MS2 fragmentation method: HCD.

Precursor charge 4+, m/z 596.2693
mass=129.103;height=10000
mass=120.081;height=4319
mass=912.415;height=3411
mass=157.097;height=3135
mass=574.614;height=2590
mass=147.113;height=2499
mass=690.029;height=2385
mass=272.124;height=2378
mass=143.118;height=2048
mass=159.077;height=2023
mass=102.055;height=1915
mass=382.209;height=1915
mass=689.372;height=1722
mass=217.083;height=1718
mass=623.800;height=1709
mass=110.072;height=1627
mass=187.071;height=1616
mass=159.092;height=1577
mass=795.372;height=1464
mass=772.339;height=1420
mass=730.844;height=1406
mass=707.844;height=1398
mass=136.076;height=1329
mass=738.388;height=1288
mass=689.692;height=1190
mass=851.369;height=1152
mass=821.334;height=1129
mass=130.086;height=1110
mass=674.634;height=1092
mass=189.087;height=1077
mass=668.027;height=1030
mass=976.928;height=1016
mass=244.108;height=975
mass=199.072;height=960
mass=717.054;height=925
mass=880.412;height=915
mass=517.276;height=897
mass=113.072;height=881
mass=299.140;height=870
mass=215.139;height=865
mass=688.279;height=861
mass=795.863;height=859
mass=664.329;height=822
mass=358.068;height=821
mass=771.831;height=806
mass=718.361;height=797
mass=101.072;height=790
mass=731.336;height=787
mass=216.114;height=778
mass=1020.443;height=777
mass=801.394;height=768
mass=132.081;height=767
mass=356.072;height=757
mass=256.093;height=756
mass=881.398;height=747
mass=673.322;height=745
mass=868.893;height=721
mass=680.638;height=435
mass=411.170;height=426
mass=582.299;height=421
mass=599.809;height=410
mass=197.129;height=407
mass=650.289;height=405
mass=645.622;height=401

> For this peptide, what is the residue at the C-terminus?
Lysine, written K.

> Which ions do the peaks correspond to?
[(147.113, "y1"), (382.209, "y6^2+"), (623.800, "y11^2+"), (673.322, "y12^2+"), (730.844, "y13^2+"), (795.372, "y14^2+"), (868.893, "y15^2+"), (912.415, "y16^2+"), (976.928, "y17^2+"), (1020.443, "y18^2+"), (680.638, "y18^3+"), (157.097, "b2"), (272.124, "b3"), (130.086, "y1-NH3"), (664.329, "y12-H2O^2+"), (880.412, "y16-CH4SO^2+"), (129.103, "a2"), (159.077, "internal AS"), (187.071, "internal DA"), (189.087, "internal SE-CO"), (199.072, "internal SE-H2O"), (217.083, "internal SE"), (102.055, "E immonium"), (110.072, "H immonium"), (120.081, "F immonium")]

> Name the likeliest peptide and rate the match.
GVDASESFEDVGHSSDAREM(ox)LK
Confidence in the match: very strong

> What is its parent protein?
Cytochrome b5 type B (CYB5B, O43169), residues 71 to 92.

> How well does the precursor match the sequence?
Calculated m/z: 596.2683; error: +1.7 ppm.